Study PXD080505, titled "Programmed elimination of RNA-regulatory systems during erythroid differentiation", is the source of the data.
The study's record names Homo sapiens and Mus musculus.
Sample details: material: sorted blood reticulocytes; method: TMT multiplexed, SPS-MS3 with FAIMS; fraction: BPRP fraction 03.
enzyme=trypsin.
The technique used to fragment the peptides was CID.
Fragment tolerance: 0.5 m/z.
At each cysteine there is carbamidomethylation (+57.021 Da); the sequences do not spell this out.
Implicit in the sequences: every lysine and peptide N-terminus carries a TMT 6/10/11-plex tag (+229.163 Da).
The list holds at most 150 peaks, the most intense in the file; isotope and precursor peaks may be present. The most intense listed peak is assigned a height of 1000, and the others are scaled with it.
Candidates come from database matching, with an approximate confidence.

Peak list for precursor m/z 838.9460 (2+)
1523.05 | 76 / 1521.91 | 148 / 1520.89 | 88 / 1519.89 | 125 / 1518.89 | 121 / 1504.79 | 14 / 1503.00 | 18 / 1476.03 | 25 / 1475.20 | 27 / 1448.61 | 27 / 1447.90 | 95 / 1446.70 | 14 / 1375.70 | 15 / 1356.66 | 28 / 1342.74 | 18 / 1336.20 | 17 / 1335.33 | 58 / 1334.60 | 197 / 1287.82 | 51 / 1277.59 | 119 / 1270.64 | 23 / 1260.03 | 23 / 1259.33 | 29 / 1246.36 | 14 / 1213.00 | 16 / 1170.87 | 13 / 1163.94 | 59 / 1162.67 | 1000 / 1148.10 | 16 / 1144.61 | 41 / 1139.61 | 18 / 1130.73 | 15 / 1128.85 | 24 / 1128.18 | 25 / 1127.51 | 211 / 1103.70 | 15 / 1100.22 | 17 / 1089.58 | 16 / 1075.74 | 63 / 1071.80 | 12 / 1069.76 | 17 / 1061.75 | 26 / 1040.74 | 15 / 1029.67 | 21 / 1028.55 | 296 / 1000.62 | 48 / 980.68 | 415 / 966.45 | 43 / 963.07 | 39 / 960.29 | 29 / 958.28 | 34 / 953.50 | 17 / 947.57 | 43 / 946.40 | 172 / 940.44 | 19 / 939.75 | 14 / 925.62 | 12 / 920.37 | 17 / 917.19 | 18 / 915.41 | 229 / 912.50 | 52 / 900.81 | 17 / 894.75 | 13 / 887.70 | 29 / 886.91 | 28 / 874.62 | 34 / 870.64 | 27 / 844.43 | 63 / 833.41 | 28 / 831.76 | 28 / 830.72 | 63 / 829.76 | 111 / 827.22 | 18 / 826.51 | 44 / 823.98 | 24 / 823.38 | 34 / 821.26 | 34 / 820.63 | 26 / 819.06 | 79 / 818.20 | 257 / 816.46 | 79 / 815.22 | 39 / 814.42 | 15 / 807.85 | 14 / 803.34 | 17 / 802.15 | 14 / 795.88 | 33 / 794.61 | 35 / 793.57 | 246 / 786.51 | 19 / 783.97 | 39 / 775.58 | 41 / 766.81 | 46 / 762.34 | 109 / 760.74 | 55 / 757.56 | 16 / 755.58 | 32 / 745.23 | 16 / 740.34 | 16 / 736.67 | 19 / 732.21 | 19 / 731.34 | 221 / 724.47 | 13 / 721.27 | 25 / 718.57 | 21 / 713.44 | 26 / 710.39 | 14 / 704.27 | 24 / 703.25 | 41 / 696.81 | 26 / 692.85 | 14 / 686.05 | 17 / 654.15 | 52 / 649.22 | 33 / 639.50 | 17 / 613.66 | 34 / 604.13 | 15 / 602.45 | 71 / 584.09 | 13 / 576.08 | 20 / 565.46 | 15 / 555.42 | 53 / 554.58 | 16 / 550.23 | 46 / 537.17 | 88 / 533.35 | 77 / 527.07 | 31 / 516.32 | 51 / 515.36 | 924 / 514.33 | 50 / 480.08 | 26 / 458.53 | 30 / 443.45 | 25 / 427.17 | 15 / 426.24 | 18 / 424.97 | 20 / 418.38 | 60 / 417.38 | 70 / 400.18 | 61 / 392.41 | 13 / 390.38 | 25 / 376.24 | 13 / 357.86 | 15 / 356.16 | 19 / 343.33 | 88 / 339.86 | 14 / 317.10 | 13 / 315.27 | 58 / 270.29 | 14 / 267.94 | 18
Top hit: LGDSELALVCSQR [99%]
Elemental formula: C67[13C]4H122N19[15N]O24S; Precursor mass error: +0.5 ppm; Source protein: WD repeat-containing protein 91 (Wdr91, Q7TMQ7); Position in protein: 238-250
Fragment annotation: 315.27 = a1, 343.33 = b1, 400.18 = b2, 515.36 = b3, 516.32 = b3 isotope, 550.23 = y4, 602.45 = b4, 649.22 = y5, 703.25 = a5, 713.44 = b5-H2O, 731.34 = b5, 732.21 = b5 isotope, 762.34 = y6, 826.51 = b6-H2O, 829.76 = prec-H2O++, 833.41 = y7, 844.43 = b6, 915.41 = b7, 946.40 = y8, 947.57 = y8 isotope, 1028.55 = b8, 1029.67 = b8 isotope, 1127.51 = b9, 1144.61 = y10-H2O, 1162.67 = y10, 1277.59 = y11, 1287.82 = b10, 1334.60 = y12, 1356.66 = b11-H2O